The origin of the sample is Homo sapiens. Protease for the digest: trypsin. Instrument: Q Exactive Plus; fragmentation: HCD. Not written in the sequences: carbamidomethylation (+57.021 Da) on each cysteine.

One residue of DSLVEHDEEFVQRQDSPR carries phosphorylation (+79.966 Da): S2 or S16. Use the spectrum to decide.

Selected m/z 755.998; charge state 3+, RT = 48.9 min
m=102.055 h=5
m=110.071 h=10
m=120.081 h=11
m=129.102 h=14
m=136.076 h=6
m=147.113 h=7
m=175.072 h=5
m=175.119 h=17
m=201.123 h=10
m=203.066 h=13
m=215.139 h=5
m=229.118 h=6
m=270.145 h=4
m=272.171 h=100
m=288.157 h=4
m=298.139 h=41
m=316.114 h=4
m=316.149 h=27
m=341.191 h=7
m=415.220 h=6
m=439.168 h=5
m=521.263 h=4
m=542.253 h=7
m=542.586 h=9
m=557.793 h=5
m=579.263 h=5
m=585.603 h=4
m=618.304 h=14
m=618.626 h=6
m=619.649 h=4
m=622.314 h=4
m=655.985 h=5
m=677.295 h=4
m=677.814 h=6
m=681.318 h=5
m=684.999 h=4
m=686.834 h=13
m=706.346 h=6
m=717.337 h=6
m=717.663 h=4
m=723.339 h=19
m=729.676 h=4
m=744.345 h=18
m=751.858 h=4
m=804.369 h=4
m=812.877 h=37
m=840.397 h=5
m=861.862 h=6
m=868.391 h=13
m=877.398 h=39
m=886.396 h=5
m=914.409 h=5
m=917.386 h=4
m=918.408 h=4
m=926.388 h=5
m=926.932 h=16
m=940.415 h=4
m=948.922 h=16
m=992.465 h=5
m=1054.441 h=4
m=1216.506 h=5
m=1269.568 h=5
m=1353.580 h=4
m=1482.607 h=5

The residue carrying it is S16: DSLVEHDEEFVQRQDS(ph)PR. The site that agrees with b2 at 203.066, b3 at 316.149 and b4 at 415.220 is S16 and not S2.

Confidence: 0.99
Labelled peaks: 175.119: y1; 272.171: y2; 439.168: y3; 861.862: y13++; 926.388: y14++; 203.066: b2; 316.149: b3; 415.220: b4; 681.318: b6; 1054.441: b9; 914.409: b15++; 341.191: y3-H3PO4; 557.793: y9-H3PO4++; 622.314: y10-H3PO4++; 686.834: y11-H3PO4++; 744.345: y12-H3PO4++; 812.877: y13-H3PO4++; 877.398: y14-H3PO4++; 917.386: y14-H2O++; 926.932: y15-H3PO4++; 298.139: b3-H2O; 948.922: b16-H3PO4++; 175.072: a2; 288.157: a3; 723.339: prec-H3PO4+++; 201.123: internal-SL; 229.118: internal-VE; 102.055: imm E; 110.071: imm H; 120.081: imm F